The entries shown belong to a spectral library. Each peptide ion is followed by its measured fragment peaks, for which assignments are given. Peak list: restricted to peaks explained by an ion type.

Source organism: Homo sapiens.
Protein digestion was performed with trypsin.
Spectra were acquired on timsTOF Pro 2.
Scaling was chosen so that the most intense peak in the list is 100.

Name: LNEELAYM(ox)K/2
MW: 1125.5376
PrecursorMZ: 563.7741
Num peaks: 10
457.21 52 y3
469.20 32 b4-NH3
486.22 19 b4
507.23 18 y8^2+
528.25 42 y4
641.33 63 y5
770.38 66 y6
881.40 33 y7-H2O
899.43 100 y7
1013.46 71 y8
Confidence: confident